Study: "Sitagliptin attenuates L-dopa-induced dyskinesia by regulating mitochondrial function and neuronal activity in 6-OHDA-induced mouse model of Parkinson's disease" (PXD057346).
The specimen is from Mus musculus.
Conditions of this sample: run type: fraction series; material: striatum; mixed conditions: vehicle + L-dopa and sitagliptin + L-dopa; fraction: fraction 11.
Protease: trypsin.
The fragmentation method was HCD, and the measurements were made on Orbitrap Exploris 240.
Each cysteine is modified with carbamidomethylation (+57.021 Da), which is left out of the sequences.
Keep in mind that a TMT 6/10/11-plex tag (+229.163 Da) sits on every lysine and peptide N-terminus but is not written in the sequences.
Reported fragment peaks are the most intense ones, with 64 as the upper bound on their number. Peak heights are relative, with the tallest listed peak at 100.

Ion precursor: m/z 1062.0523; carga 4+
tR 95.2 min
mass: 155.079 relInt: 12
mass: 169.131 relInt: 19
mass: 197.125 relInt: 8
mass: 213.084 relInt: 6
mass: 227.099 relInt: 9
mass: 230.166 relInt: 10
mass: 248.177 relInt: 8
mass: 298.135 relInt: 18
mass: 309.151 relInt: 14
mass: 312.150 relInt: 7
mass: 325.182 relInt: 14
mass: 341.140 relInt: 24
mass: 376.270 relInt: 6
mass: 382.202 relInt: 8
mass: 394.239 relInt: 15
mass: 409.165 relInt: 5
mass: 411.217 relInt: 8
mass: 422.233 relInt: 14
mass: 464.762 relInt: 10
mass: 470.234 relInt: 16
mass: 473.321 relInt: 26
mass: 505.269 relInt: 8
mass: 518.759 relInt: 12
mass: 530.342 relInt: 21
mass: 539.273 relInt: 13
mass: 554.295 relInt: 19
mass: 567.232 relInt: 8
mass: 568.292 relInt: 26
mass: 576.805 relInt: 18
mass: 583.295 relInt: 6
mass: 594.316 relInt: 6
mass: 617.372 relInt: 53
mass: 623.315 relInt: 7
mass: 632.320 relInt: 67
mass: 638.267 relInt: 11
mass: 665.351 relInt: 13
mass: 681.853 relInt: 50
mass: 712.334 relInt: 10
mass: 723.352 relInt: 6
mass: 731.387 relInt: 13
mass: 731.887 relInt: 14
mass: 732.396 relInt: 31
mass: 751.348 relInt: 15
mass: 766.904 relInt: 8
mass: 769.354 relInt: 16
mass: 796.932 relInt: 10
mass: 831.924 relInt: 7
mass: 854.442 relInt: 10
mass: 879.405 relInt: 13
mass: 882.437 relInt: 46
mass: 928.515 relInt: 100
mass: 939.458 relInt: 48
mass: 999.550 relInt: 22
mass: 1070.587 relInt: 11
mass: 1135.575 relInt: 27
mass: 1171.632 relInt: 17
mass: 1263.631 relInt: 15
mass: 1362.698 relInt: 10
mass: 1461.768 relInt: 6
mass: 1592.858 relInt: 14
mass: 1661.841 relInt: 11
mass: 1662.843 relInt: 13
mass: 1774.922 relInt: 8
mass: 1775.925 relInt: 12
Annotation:
mz,ion
155.08,internal GP
169.13,internal PV-CO
197.13,internal PV
213.08,internal PD
227.10,internal PE
230.17,whole tag
298.14,internal PEA
309.15,internal PGPG
312.15,internal PVD
325.18,internal PVQ
341.14,internal PDQ
376.27,y1
382.20,internal GPVQ
411.22,internal AEIP
422.23,internal PGPGI
464.76,y7++
470.23,b7++
473.32,y2
518.76,b8++
530.34,y3
539.27,internal PEALQ
567.23,internal PDQPE
568.29,b9++
583.30,b3
617.37,y4
623.32,b10-H2O++
632.32,b10++
638.27,internal PDQPEA
681.85,b11++
712.33,b4
731.39,b12++
731.89,b12++ iso1
732.40,y5
751.35,b5-H2O
766.90,b13++
769.35,b5
796.93,y15++
854.44,a6
882.44,b6
928.52,y7
939.46,b7
999.55,y8
1070.59,y9
1135.58,b9
1171.63,y10
1263.63,b10
1362.70,b11
1461.77,b12
1592.86,y15
1661.84,b14
1662.84,b14 iso1
1774.92,b15
1775.93,b15 iso1
Putative peptide: HSEEGLGPVQVVAEIPDQPEALQPGPGITAAPVDSGPK (prob. 0.99)
Modified residues: only the fixed ones; Mass error: -13.4 ppm; Cleavages seen: 23 of 37; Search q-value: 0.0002; Protein match: Proline-rich transmembrane protein 2 (Prrt2, E9PUL5); Residues the ladder does not order: H1-E3, P16-Q23, P24-I28, P32-V33